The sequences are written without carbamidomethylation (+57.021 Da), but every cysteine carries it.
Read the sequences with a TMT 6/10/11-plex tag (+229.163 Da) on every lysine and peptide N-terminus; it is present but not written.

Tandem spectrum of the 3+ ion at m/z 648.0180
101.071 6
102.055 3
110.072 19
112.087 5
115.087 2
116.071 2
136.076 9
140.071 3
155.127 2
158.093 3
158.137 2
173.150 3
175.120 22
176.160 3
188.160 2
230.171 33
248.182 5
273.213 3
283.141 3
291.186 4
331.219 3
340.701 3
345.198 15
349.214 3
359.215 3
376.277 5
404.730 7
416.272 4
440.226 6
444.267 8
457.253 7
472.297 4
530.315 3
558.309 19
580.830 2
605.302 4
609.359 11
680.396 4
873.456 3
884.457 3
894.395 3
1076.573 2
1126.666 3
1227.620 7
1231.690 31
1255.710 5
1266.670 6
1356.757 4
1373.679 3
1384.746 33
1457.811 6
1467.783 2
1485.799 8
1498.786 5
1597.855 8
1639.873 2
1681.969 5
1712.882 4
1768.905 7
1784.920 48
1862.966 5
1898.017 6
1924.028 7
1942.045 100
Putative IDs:
- DVNPGGKEETPGQR | confident
Modified residues: only the fixed ones
Molecular formula: C76[13C]8H138N22[15N]2O28
Matched intensity: 56%
Source protein: Serine/arginine repetitive matrix protein 2 (SRRM2, Q9UQ35)
Organism: Homo sapiens
Precursor neutral mass: 1941.032 Da
Residues whose order the peaks leave open: P4-K7, P11-G12
Peak identities:
ion	m/z
y1	175.120
y4	457.253
y12	1498.786
y13	1597.855
b1	345.198
b2	444.267
b3	558.309
b7	1126.666
b8	1255.710
b9	1384.746
b10	1485.799
b12	1639.873
y1-NH3	158.093
y4-NH3	440.226
b10-H2O	1467.783
a2	416.272
a3	530.315
a9	1356.757
a10	1457.811
precursor	1942.045
int PGQ	283.141
Imm-Q	101.071
Imm-E	102.055
Imm-R-NH3	112.087
cleaved tag	230.171

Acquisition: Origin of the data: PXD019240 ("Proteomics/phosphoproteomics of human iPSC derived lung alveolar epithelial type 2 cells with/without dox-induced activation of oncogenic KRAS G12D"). The sample derives from Homo sapiens. Sample conditions: strain: iPSC line with NKX2-1 GFP and SFTPC tdTomato reporters; material: iPSC-derived alveolar epithelial type 2 cells; genotype: doxycycline-inducible KRAS G12D in AAVS1; extract: whole proteome; tmt mix: doxycycline vs vehicle. The protease here was trypsin. Spectrometer: Q Exactive HF-X. Processing: isotope clusters collapsed and converted to charge 1; other peaks left as measured.